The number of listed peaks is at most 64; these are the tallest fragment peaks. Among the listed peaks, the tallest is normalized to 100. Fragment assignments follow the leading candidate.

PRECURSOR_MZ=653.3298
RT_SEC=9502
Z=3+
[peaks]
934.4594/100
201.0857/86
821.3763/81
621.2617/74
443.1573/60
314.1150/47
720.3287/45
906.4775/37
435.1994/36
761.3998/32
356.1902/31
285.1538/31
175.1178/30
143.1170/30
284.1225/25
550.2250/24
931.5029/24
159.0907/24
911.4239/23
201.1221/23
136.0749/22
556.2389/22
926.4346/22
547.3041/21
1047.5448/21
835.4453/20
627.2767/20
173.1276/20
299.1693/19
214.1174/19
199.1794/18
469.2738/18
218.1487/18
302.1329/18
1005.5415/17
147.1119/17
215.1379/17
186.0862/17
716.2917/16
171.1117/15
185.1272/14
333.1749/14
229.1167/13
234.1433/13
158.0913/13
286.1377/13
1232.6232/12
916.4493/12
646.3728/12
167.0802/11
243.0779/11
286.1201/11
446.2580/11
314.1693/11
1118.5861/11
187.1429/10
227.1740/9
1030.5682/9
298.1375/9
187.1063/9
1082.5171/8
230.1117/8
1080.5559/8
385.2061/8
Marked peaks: 934.4594 [y8], 201.0857 [internal AE], 821.3763 [y7], 621.2617 [y5], 443.1573 [b4], 314.1150 [b3], 720.3287 [y6], 435.1994 [y3], 356.1902 [internal AVNA], 285.1538 [internal AVN], 175.1178 [y1], 143.1170 [internal AV-CO], 550.2250 [y4], 911.4239 [b9], 201.1221 [internal TV], 556.2389 [b5], 1047.5448 [y9], 627.2767 [b6], 173.1276 [internal TV-CO], 299.1693 [internal NAI], 214.1174 [internal VN], 199.1794 [internal IL-CO], 302.1329 [y5-H2O++], 215.1379 [internal LT], 186.0862 [internal NA], 171.1117 [internal AV], 185.1272 [internal IA], 158.0913 [y1-NH3], 286.1377 [internal VAD], 1232.6232 [y11], 916.4493 [y8-H2O], 243.0779 [b2], 286.1201 [a3], 314.1693 [internal AEI], 1118.5861 [y10], 187.1429 [internal LT-CO], 227.1740 [internal IL], 385.2061 [internal AEIA]
First choice: [Gln->pyro-Glu]-QMAEIAVNAILTVADMER
Probability correct: 0.99
Not ruled out: nothing close
Modified residues: cyclisation to pyroglutamate on the N-terminus | Elemental formula: C83H140N22O28S2 | Precursor error: +1.4 ppm | Share of listed intensity explained: 71% | Cleavages seen: 15 of 17 | Protein: T-complex protein 1 subunit epsilon (CCT5, A0A671XH78) | Organism: Sparus aurata | Measured neutral mass: 1956.968 Da | Order not fixed by the main ion series: Q1-M2, M16-E17

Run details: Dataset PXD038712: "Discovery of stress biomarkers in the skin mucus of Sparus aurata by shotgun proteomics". The sample was sourced from Sparus aurata. Recorded for this sample: material: skin mucus; treatment: hypoxia. Protease used: trypsin. Instrument: Q Exactive.